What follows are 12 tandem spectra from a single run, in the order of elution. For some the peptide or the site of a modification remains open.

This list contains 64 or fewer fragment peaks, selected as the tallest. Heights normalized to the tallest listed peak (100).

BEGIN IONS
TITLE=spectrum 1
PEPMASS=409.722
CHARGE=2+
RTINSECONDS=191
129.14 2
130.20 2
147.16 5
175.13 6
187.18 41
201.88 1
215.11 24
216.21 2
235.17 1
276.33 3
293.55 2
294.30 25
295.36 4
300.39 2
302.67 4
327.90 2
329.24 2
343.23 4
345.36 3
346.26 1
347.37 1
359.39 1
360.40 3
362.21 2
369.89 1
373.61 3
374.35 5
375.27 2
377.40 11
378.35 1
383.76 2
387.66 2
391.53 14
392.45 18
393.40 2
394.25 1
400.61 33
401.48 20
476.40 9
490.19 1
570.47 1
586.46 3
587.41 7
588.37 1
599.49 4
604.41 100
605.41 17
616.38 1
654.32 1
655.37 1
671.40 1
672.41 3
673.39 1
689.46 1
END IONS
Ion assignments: 147.16 y(1) | 476.40 y(4) | 604.41 y(5) | 302.67 y(5)++ | 215.11 b(2) | 343.23 b(3) | 672.41 b(6) | 586.46 y(5)-H2O | 587.41 y(5)-NH3 | 187.18 a(2) | 400.61 precursor-H2O++ | 588.37 y(5)-NH3 isotope | 605.41 y(5) isotope | 673.39 b(6) isotope
Sequence: TIQNSQK
Conf.: medium
Neutral mass: 817.429 Da

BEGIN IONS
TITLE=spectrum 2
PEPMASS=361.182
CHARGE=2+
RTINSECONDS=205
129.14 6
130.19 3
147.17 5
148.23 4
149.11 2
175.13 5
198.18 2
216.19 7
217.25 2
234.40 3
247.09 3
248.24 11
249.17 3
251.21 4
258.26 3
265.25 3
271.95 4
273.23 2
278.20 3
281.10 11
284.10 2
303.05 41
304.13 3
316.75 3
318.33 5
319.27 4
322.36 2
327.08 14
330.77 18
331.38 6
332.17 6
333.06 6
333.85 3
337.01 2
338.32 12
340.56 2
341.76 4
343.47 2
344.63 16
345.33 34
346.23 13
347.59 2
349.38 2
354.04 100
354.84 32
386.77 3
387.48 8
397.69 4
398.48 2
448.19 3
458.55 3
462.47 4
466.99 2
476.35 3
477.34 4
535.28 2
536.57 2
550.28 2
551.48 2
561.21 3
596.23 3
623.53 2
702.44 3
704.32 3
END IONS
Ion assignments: -
Sequence: no peptide assigned
Neutral mass: 720.349 Da

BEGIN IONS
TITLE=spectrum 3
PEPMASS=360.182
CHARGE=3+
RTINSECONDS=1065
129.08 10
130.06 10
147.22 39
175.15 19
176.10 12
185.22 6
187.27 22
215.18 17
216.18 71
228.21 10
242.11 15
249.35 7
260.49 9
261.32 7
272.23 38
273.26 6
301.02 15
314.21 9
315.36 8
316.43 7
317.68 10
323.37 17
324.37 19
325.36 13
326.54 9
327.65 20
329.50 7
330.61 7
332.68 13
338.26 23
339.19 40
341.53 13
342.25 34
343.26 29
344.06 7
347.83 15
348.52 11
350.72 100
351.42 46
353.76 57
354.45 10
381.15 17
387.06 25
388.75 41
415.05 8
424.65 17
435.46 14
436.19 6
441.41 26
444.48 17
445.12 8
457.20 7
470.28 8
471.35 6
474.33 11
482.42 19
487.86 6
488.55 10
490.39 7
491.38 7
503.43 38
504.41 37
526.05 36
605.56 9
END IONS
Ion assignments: -
Sequence: no reliable match
Neutral mass: 1077.524 Da

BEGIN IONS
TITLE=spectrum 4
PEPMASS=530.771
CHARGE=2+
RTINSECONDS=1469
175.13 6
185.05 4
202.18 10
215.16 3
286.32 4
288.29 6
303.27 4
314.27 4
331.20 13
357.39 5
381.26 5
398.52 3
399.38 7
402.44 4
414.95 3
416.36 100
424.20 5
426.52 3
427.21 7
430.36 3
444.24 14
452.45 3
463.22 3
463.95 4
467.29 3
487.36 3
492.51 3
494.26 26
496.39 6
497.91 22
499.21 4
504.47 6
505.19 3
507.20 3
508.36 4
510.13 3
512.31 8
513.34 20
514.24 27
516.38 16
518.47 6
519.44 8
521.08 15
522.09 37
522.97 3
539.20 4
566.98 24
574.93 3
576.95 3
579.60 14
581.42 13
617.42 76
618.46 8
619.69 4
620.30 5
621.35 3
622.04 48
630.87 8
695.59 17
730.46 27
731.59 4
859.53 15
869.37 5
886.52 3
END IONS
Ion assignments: 175.13 y(1) | 288.29 y(2) | 402.44 y(3) | 516.38 y(4) | 617.42 y(5) | 730.46 y(6) | 859.53 y(7) | 487.36 y(8)++ | 202.18 b(2) | 331.20 b(3) | 444.24 b(4) | 886.52 b(8) | 185.05 b(2)-NH3 | 427.21 b(4)-NH3 | 869.37 b(8)-NH3 | 303.27 a(3) | 522.09 precursor-H2O++ | 618.46 y(5) isotope | 731.59 y(6) isotope
Sequence: SNEITNNIR
Conf.: high
Calculated mass: 1059.5309 Da | Neutral mass: 1059.527 Da

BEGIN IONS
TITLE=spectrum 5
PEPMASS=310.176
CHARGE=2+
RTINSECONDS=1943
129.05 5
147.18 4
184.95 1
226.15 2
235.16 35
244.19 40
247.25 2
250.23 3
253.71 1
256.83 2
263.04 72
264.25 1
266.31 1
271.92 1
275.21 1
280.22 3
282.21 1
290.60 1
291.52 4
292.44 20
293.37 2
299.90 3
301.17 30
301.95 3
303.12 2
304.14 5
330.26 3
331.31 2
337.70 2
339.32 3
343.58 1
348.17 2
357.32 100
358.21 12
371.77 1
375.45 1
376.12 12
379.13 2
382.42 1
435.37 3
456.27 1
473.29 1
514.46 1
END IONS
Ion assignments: -
Sequence: unassigned
Neutral mass: 618.337 Da

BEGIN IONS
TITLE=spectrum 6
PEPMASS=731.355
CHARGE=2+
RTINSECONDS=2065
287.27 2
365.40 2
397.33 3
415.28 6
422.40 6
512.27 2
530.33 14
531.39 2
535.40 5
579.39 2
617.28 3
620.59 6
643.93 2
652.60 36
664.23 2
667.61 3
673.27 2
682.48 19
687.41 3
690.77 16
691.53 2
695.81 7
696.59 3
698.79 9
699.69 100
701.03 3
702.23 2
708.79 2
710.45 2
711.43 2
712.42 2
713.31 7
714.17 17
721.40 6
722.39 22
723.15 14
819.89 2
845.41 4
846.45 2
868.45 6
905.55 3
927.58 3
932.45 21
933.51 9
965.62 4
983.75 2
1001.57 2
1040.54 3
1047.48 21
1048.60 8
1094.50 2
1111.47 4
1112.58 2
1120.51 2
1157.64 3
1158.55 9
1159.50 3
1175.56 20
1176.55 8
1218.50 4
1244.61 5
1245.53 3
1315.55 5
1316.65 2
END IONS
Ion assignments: 422.40 y(4) | 535.40 y(5) | 682.48 y(6) | 845.41 y(7) | 932.45 y(8) | 1047.48 y(9) | 1175.56 y(10) | 652.60 y(11)++ | 287.27 b(3) | 415.28 b(4) | 530.33 b(5) | 617.28 b(6) | 927.58 b(8) | 1040.54 b(9) | 1244.61 b(11) | 1315.55 b(12) | 1157.64 y(10)-H2O | 1158.55 y(10)-NH3 | 397.33 b(4)-H2O | 512.27 b(5)-H2O | 722.39 precursor-H2O++ | 531.39 b(5) isotope | 846.45 y(7) isotope | 933.51 y(8) isotope | 1048.60 y(9) isotope | 1159.50 y(10)-NH3 isotope | 1176.55 y(10) isotope | 1245.53 b(11) isotope | 1316.65 b(12) isotope
Sequence: ASKQDSYM[Oxidation]LGFAK
Conf.: high
Calculated mass: 1460.6970 Da | Neutral mass: 1460.695 Da

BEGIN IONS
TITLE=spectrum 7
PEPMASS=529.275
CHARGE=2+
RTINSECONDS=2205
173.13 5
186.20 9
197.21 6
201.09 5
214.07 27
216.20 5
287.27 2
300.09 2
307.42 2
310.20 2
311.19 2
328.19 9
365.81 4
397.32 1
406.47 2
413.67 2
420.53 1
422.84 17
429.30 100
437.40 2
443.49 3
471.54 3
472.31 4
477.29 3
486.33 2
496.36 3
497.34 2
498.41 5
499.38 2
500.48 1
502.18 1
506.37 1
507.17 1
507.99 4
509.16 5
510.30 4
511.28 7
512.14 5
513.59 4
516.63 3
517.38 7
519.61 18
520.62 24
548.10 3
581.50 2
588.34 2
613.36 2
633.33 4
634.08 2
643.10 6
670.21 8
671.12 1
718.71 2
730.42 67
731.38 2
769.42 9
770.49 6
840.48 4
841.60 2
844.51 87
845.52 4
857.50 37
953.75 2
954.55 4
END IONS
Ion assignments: -
Sequence: unidentified
Neutral mass: 1056.535 Da

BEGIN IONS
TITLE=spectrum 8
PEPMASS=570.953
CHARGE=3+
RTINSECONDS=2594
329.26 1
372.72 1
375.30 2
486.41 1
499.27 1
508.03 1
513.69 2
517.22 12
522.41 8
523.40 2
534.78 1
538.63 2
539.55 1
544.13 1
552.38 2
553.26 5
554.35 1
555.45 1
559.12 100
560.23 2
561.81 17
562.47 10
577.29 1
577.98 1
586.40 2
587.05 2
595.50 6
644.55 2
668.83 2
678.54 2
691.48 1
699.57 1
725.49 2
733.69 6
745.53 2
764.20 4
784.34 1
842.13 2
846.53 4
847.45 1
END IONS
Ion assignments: 375.30 y(3) | 522.41 y(4) | 733.69 y(13)++ | 595.50 b(12)++ | 668.83 b(13)++ | 586.40 b(12)-H2O++ | 517.22 b(10)++ or y(14)-H2O+++ | 523.40 y(4) isotope
Sequence: GSTPFKGNDEGVFISR
Conf.: fairly high
Calculated mass: 1709.8373 Da | Neutral mass: 1709.837 Da

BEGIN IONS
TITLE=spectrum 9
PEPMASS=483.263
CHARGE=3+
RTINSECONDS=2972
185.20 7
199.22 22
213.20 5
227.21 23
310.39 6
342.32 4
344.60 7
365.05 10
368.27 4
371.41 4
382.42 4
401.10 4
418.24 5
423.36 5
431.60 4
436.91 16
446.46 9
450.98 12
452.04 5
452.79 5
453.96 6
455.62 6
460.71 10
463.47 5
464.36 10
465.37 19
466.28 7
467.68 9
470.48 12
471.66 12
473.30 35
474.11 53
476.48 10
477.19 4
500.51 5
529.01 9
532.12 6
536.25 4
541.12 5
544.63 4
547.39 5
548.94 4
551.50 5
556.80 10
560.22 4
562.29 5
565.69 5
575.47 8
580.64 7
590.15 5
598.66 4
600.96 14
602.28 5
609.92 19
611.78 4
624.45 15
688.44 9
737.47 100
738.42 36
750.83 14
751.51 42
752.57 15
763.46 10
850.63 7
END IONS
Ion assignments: -
Sequence: no reliable match
Neutral mass: 1446.767 Da

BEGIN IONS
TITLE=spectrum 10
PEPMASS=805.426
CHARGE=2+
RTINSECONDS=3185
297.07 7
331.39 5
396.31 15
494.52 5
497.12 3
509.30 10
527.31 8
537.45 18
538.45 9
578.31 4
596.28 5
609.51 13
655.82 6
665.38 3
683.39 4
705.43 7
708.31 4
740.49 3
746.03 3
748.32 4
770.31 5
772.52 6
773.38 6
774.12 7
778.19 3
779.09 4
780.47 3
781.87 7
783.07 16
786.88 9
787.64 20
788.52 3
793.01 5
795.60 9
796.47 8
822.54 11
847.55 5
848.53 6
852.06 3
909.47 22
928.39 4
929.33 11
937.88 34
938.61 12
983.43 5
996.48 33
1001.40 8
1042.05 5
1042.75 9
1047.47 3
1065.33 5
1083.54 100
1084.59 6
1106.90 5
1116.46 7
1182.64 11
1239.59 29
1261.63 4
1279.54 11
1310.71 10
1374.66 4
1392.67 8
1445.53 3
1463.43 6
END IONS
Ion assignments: 609.51 y(5) | 708.31 y(6) | 822.54 y(7) | 909.47 y(8) | 996.48 y(9) | 1083.54 y(10) | 1182.64 y(11) | 1239.59 y(12) | 1310.71 y(13) | 655.82 y(13)++ | 705.43 y(14)++ | 527.31 b(6) | 1001.40 b(11) | 1116.46 b(12) | 1279.54 b(13) | 509.30 b(6)-H2O | 596.28 b(7)-H2O | 683.39 b(8)-H2O | 770.31 b(9)-H2O | 983.43 b(11)-H2O | 1261.63 b(13)-H2O | 1374.66 b(14)-H2O | 1084.59 y(10) isotope
Sequence: ISVAGVSSSNVDYLAK
Conf.: high
Calculated mass: 1608.8359 Da | Neutral mass: 1608.837 Da

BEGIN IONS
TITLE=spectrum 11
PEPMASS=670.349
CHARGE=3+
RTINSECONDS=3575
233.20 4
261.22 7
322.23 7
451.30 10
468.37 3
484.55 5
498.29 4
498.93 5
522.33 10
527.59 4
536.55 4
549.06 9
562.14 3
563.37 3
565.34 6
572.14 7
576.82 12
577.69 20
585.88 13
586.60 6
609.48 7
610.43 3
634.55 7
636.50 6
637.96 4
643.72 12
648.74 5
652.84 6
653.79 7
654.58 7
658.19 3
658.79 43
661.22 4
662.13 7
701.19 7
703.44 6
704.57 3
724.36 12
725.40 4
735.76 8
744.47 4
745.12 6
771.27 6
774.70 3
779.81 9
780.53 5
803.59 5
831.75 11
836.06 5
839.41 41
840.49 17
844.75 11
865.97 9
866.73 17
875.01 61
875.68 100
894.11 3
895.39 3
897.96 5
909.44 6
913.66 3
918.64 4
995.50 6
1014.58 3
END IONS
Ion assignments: 322.23 y(2) | 451.30 y(3) | 522.33 y(4) | 609.48 y(5) | 724.36 y(6) | 839.41 y(7) | 995.50 y(9) | 498.29 y(9)++ | 549.06 y(10)++ | 831.75 y(16)++ | 875.01 y(17)++ | 261.22 b(2) | 703.44 b(7) | 913.66 b(9) | 1014.58 b(10) | 536.55 b(11)++ | 585.88 b(12)++ | 643.72 b(13)++ | 744.47 b(15)++ | 779.81 b(16)++ | 844.75 b(17)++ | 865.97 y(17)-H2O++ | 576.82 b(12)-H2O++ | 233.20 a(2) | 610.43 y(5) isotope | 704.57 b(7) isotope | 725.40 y(6) isotope | 840.49 y(7) isotope
Sequence: FLSGGKIPLTGVDDSAEFR
Conf.: high
Calculated mass: 2008.0266 Da | Neutral mass: 2008.025 Da

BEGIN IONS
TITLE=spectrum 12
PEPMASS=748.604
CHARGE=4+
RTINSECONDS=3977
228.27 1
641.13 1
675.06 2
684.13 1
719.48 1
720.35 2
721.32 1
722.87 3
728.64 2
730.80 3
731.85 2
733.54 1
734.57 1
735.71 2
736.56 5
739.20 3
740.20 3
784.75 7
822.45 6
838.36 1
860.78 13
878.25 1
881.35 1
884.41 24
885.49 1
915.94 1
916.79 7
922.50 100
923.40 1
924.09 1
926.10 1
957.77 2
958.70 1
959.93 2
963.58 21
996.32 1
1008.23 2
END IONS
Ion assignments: -
Sequence: unidentified
Neutral mass: 2990.387 Da

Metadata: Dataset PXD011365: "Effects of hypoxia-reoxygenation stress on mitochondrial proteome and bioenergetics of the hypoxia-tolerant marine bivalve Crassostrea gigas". The biological material was derived from Magallana gigas. Recorded for this sample: material: gill mitochondria. The proteins were cleaved with trypsin. Fragmentation used: CID. Fragments were measured at unit resolution, so match them within 0.5 m/z.